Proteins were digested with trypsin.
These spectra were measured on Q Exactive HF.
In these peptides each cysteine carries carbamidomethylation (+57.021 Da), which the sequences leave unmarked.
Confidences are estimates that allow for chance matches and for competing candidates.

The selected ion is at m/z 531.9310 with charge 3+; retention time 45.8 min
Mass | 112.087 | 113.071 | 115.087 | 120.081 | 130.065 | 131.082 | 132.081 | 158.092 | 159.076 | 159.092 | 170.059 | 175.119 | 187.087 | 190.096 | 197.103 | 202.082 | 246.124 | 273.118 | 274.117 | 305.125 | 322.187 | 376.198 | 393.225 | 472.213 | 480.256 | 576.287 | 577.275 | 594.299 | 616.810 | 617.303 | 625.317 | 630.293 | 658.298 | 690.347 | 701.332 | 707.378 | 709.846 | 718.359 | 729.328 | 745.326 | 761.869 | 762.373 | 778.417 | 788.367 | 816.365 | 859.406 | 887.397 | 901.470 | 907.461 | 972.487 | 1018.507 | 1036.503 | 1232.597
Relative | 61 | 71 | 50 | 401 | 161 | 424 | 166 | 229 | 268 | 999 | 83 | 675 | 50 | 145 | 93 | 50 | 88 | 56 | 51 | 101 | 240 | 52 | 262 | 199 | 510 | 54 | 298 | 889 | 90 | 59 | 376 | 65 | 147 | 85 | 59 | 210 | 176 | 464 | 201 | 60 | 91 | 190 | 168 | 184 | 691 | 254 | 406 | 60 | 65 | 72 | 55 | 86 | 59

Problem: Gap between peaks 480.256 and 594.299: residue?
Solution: The step is 114.043; asparagine (N) has residue mass 114.043 and matches it.

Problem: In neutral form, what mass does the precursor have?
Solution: 1592.771 Da, found by subtracting 1.00728 from the m/z and multiplying the difference by 3.

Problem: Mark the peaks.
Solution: 175.119 [y1], 322.187 [y2], 393.225 [y3], 480.256 [y4], 594.299 [y5], 707.378 [y6], 778.417 [y7], 907.461 [y8], 1036.503 [y9], 625.317 [y11 2+], 718.359 [y12 2+], 761.869 [y13 2+], 159.076 [b2], 816.365 [b7], 887.397 [b8], 158.092 [y1-NH3], 376.198 [y3-NH3], 576.287 [y5-H2O], 577.275 [y5-NH3], 690.347 [y6-NH3], 1018.507 [y9-H2O], 1232.597 [y11-NH3], 616.810 [y11-NH3 2+], 709.846 [y12-NH3 2+], 701.332 [b13-H2O 2+], 131.082 [a2], 788.367 [a7], 859.406 [a8], 202.082 [int(NS)], 246.124 [int(SW-CO)], 273.118 [int(NSA)], 274.117 [int(SW)], 472.213 [int(GREQ(+0.98))], 112.087 [imm. R-NH3], 120.081 [imm. F], 159.092 [imm. W]

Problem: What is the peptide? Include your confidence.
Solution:
1) ASWGREQ(+0.98)ALNSAFR, 99%

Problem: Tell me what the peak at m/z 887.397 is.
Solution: m/z 887.397 is b8: the first 8 residues (ASWGREQA), charge 1+.

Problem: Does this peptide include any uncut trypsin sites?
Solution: The peptide has 1, after R5.

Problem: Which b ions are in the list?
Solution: b2, b7 and b8.